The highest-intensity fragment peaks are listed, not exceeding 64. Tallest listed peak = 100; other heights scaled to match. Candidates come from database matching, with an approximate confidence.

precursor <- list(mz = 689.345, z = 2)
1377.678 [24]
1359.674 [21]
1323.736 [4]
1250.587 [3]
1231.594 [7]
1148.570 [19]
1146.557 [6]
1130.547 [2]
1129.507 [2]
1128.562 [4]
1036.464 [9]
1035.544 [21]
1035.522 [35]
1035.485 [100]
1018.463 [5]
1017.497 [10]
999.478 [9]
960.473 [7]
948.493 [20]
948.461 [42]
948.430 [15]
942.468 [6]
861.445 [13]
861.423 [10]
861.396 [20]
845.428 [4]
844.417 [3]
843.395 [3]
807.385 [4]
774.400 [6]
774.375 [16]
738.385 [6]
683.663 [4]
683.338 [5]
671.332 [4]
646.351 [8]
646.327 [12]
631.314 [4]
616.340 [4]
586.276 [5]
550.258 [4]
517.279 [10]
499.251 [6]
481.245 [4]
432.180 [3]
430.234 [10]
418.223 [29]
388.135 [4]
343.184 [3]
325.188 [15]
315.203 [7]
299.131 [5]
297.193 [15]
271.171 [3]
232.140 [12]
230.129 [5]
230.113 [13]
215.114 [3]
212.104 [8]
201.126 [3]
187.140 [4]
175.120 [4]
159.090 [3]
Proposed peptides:
1) AGTLSSSQEVWGR	99%
Elemental formula: C58H92N18O21
Monoisotopic mass: 1376.6684 Da
Explained intensity: 58%
Backbone bonds with an ion: 10 of 12
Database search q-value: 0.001
Precursor neutral mass: 1376.675 Da
Peaks accounted for:
1377.678 [24] = p
1359.674 [21] = unknown
1323.736 [4] = unknown
1250.587 [3] = unknown
1231.594 [7] = y11-H2O
1148.570 [19] = y10
1146.557 [6] = b11
1130.547 [2] = y10-H2O
1129.507 [2] = b11-NH3
1128.562 [4] = unknown
1036.464 [9] = unknown
1035.544 [21] = unknown
1035.522 [35] = unknown
1035.485 [100] = y9
1018.463 [5] = y9-NH3
1017.497 [10] = unknown
999.478 [9] = unknown
960.473 [7] = b10
948.493 [20] = unknown
948.461 [42] = y8
948.430 [15] = unknown
942.468 [6] = b10-H2O
861.445 [13] = unknown
861.423 [10] = y7
861.396 [20] = b9
845.428 [4] = unknown
844.417 [3] = unknown
843.395 [3] = b9-H2O
807.385 [4] = unknown
774.400 [6] = y6
774.375 [16] = unknown
738.385 [6] = unknown
683.663 [4] = unknown
683.338 [5] = unknown
671.332 [4] = unknown
646.351 [8] = unknown
646.327 [12] = y5
631.314 [4] = unknown
616.340 [4] = unknown
586.276 [5] = b7-H2O
550.258 [4] = unknown
517.279 [10] = y4
499.251 [6] = b6-H2O
481.245 [4] = unknown
432.180 [3] = unknown
430.234 [10] = b5
418.223 [29] = y3
388.135 [4] = unknown
343.184 [3] = unknown
325.188 [15] = b4-H2O
315.203 [7] = unknown
299.131 [5] = unknown
297.193 [15] = unknown
271.171 [3] = unknown
232.140 [12] = y2
230.129 [5] = unknown
230.113 [13] = b3
215.114 [3] = y2-NH3
212.104 [8] = b3-H2O
201.126 [3] = unknown
187.140 [4] = unknown
175.120 [4] = y1
159.090 [3] = imm(W)

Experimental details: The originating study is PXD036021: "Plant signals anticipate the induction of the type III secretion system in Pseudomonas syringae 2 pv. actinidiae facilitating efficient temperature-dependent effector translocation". Taxon: Pseudomonas syringae. enzyme=trypsin. The experiment used TripleTOF 5600 as its mass spectrometer.